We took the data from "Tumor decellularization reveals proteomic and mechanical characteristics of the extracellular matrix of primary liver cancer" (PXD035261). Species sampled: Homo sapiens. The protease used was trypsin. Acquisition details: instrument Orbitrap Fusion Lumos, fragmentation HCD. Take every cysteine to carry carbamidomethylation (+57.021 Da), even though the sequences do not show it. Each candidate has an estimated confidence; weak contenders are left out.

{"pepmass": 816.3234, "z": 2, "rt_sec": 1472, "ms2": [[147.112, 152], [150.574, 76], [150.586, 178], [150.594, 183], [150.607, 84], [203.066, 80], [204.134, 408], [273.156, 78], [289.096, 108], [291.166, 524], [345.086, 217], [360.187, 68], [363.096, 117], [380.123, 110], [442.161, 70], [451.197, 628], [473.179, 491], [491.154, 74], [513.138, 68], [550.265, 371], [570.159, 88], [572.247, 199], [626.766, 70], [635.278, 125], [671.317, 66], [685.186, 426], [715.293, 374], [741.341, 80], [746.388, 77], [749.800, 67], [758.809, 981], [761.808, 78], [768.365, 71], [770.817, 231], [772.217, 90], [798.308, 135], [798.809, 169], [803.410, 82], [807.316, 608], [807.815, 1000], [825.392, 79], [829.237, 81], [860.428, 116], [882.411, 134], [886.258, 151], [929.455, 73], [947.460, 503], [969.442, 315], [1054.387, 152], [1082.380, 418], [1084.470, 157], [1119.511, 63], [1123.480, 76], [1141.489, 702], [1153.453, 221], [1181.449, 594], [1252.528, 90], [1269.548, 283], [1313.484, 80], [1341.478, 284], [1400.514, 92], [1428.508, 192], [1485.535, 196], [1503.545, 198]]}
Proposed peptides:
  DSCQGDSGGPVVCSGK with a sodium ion in place of a proton (+21.982 Da) (unlocalised) (probable)
From protein: Serine protease 1 (PRSS1, P00760); Organism: Bos taurus
Fragment ions: 147.112 = y_1+; 203.066 = b_2+; 204.134 = y_2+; 273.156 = y_3-H2O+; 289.096 = CQ internal; 291.166 = y_3+; 345.086 = b_3-H2O+; 363.096 = b_3+; 451.197 = y_4+; 491.154 = b_4+; 550.265 = y_5+; 626.766 = y_13-NH3++; 635.278 = y_13++; 685.186 = b_6+; 715.293 = y_14++; 746.388 = y_7+; 749.800 = y_15-H2O++; 758.809 = y_15++; 772.217 = b_7+; 803.410 = y_8+; 807.316 = parent-H2O++; 807.815 = parent-NH3++; 829.237 = b_8+; 860.428 = y_9+; 886.258 = b_9+; 929.455 = y_10-H2O+; 947.460 = y_10+; 1054.387 = a_11+; 1082.380 = b_11+; 1084.470 = y_11+; 1123.480 = y_12-H2O+; 1141.489 = y_12+; 1153.453 = a_12+; 1181.449 = b_12+; 1252.528 = y_13-NH3+; 1269.548 = y_13+; 1313.484 = a_13+; 1341.478 = b_13+; 1400.514 = a_14+; 1428.508 = b_14+; 1485.535 = b_15+